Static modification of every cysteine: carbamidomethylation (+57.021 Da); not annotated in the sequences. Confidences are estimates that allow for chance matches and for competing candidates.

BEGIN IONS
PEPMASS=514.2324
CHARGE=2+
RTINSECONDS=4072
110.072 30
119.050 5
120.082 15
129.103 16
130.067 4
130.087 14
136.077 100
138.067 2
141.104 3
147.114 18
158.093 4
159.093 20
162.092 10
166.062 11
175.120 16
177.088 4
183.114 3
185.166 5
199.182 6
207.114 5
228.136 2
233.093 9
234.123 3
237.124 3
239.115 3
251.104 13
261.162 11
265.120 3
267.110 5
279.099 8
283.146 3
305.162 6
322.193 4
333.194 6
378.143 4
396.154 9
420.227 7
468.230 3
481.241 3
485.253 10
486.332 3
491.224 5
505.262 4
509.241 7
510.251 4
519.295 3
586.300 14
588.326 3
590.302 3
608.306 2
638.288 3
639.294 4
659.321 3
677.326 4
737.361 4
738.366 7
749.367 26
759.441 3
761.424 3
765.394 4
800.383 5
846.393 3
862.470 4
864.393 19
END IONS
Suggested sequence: YDYTYFR - 0.99
Mass error: +5.4 ppm; Bond coverage: 6 of 6; Precursor neutral mass: 1026.450 Da; Stretches of unproven order: none
Explained peaks: 136.077 (imm. Y), 749.367 (y5), 864.393 (y6), 175.120 (y1), 120.082 (imm. F), 586.300 (y4), 251.104 (a2), 485.253 (y3), 279.099 (b2), 305.162 (y2-17), 158.093 (y1-17), 322.193 (y2), 468.230 (y3-17), 237.124 (int. YT-28), 265.120 (int. YT)

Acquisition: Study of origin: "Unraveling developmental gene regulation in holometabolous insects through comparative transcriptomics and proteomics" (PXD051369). Source species: Bombyx mori. Sample conditions: material: whole animal; time: egg, freshly laid (white); stage: egg. Peptides were generated by digestion with trypsin. For these measurements the instrument was Orbitrap Exploris 480 and fragmentation was done by HCD.